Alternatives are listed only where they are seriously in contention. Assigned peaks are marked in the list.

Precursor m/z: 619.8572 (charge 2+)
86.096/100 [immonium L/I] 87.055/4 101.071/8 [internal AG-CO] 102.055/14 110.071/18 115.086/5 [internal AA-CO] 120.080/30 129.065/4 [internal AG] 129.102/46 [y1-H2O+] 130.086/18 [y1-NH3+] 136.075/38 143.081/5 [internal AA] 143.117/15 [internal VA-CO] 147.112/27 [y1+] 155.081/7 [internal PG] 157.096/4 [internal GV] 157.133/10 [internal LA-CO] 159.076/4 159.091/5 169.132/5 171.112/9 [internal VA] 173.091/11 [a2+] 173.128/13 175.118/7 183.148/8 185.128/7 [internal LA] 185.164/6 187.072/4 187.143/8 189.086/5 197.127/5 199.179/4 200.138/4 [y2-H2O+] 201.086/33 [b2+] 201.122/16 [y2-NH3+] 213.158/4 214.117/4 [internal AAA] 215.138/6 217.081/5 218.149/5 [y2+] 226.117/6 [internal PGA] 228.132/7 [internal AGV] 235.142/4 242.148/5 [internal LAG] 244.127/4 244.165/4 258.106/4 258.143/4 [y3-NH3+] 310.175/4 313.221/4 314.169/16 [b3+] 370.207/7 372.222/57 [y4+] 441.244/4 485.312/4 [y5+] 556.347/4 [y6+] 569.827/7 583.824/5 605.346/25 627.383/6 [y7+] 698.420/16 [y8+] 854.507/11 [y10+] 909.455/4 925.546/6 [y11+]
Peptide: AQ[Deamidated]LAGVAAAIPGAK
Assignment confidence: 99%
Modifications: deamidation on Q2
Chemical formula: C55H95N15O17
Monoisotopic mass: 1237.7030 Da
Precursor mass error: -2.6 ppm
Matched intensity: 64%
Order not shown by the fragments: A1-Q2, G5-V6, P11-G12

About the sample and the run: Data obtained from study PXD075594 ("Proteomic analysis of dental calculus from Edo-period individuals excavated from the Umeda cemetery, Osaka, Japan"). Recorded for this sample: organism: Homo sapiens; material: dental calculus (archaeological). Digestion was done with trypsin. Run on Q Exactive Plus, fragmented with HCD.